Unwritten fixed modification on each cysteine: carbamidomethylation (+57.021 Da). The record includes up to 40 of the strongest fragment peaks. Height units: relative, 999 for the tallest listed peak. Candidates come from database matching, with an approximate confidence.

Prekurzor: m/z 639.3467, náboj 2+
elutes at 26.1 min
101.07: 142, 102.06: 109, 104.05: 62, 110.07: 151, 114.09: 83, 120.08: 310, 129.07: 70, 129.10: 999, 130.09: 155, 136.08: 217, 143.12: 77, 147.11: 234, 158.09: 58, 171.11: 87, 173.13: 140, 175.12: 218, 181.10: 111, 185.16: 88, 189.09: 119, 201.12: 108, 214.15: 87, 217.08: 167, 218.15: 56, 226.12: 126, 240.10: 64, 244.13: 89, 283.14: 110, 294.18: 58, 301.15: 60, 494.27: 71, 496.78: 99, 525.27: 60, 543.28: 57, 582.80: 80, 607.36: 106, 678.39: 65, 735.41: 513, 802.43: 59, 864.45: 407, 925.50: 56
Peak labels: 175.12 (y1 +R); 494.27 (y4 +TAF); 607.36 (y5 +L); 678.39 (y6 +A); 735.41 (y7 +G); 864.45 (y8 +E); 496.78 (y9^2 +K); 582.80 (y11^2 +GD); 171.11 (b2 +IG); 158.09 (y1-NH3); 525.27 (b5-H2O); 143.12 (a2); 301.15 (internal GDK); 102.06 (imm E); 120.08 (imm F)
Sequences that fit:
1. IGDKEGALTAFR: almost certain
Monoisotopic mass: 1276.6776 Da
Mass error: +1.0 ppm
Matched intensity: 39%
Cleavages seen: 9 of 11
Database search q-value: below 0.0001
Protein match: 26S proteasome non-ATPase regulatory subunit 6 (PSMD6, Q15008)
Neutral mass: 1276.679 Da
Order not shown by the fragments: T9-F11

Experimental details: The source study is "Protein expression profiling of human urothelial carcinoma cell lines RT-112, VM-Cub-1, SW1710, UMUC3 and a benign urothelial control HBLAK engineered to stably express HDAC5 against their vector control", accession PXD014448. Origin (species): Homo sapiens. Sample conditions: strain: UM-UC-3; material: cultured cells; genotype: HDAC5 overexpression (lentiviral); health: urothelial carcinoma; medium: DMEM GlutaMAX with 10% fetal calf serum. The protease used was trypsin. The instrument in this experiment was Q Exactive; ions were fragmented by HCD.